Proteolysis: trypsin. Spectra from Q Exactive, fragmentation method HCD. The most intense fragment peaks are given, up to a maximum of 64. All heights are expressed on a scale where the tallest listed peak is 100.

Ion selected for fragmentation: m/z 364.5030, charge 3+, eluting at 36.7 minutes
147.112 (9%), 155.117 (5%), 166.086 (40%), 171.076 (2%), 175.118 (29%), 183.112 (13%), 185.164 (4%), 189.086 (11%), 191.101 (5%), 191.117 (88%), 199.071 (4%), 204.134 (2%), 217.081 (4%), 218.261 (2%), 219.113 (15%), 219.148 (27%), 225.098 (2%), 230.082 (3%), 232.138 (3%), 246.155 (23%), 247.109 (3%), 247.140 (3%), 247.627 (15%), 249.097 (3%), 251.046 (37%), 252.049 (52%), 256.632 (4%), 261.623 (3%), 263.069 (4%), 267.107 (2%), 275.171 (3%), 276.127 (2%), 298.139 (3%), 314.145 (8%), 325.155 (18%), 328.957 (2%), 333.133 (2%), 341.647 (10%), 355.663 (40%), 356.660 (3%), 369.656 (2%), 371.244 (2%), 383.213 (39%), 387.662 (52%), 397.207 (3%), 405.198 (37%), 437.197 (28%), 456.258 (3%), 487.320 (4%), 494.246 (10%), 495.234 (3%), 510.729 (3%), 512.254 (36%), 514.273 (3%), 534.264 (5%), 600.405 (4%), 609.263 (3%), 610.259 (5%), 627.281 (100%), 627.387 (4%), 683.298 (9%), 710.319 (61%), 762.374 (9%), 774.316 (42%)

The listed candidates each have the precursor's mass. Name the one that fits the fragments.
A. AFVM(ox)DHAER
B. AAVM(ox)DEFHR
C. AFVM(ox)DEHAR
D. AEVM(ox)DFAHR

Selected: C, AFVM(ox)DEHAR. Ion matches (b and y): 10 for A, 2 for B, 12 for C and 3 for D.

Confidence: high, 99%
Assignments: 175.118 [y1], 246.155 [y2], 383.213 [y3], 512.254 [y4], 256.632 [y4^2+], 627.281 [y5], 314.145 [y5^2+], 774.316 [y6], 387.662 [y6^2+], 437.197 [y7^2+], 510.729 [y8^2+], 219.113 [b2], 494.246 [y4-H2O], 495.234 [y4-NH3], 247.627 [y4-H2O^2+], 610.259 [y5-NH3], 710.319 [y6-CH4SO], 355.663 [y6-CH4SO^2+], 405.198 [y7-CH4SO^2+], 191.117 [a2], 247.109 [int(VM(ox))], 249.097 [int(EH-H2O)], 263.069 [int(M(ox)D)], 267.107 [int(EH)]